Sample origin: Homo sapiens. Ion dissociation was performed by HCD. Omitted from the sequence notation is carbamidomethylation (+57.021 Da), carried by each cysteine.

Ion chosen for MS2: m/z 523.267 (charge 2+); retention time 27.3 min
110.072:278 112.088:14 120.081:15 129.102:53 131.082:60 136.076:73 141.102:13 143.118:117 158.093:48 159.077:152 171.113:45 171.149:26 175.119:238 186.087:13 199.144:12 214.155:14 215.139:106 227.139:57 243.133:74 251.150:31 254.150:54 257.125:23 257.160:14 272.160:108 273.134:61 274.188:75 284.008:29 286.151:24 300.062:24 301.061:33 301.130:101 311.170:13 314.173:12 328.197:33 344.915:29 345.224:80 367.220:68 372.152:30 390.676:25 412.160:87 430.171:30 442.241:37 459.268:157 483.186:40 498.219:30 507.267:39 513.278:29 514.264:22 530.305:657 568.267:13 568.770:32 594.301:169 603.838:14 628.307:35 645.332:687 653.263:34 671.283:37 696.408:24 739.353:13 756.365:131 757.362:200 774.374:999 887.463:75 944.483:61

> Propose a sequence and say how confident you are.
TGIEDANAVR [very high]

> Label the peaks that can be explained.
112.088 (imm. R-17); 131.082 (a2); 143.118 (int. GI-28); 158.093 (y1-17); 159.077 (b2); 171.113 (int. GI); 175.119 (y1); 186.087 (int. AN); 215.139 (int. IE-28); 243.133 (int. IE); 254.150 (b3-18); 257.125 (int. ANA); 257.160 (y2-17); 272.160 (b3); 274.188 (y2); 328.197 (y3-17); 345.224 (y3); 372.152 (int. DANA); 442.241 (y4-17); 459.268 (y4); 498.219 (b5-18); 513.278 (y5-17); 514.264 (precursor-18^2); 530.305 (y5); 628.307 (y6-17); 645.332 (y6); 756.365 (y7-18); 774.374 (y7); 887.463 (y8); 944.483 (y9)
Probably co-isolated: HYEPGSHYSGFAGR, 3+, precursor 522.24. Ions: 301.130 (b2); 430.171 (b3); 507.267 (y5); 594.301 (y6); 671.283 (b6); 757.362 (y7)